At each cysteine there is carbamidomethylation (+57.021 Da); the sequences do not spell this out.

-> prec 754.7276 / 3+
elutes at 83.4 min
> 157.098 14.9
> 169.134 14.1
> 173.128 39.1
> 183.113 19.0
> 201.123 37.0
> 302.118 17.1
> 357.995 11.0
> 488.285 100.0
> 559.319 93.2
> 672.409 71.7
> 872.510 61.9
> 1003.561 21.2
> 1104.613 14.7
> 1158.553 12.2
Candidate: VTAGTSSPLTDGATMSLLAGGGAVK - strong
Mods: none
Precursor mass error: +1.6 ppm
Intensity explained: 89%
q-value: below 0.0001
Observed mass: 2261.161 Da
Order not fixed by the main ion series: V1-T2, A3-A13, S16-L17, G20-K25
Peak identities:
> 157.098 14.9 (none)
> 169.134 14.1 (none)
> 173.128 39.1 (a2)
> 183.113 19.0 (b2-H2O)
> 201.123 37.0 (b2)
> 302.118 17.1 (none)
> 357.995 11.0 (none)
> 488.285 100.0 (y6)
> 559.319 93.2 (y7)
> 672.409 71.7 (y8)
> 872.510 61.9 (y10)
> 1003.561 21.2 (y11)
> 1104.613 14.7 (y12)
> 1158.553 12.2 (b13)

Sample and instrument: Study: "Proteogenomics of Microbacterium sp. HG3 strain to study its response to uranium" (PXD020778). The biological material was derived from Microbacterium sp. Sample conditions: strain: HG3. Proteins were proteolysed with trypsin. Which instrument? Q Exactive HF.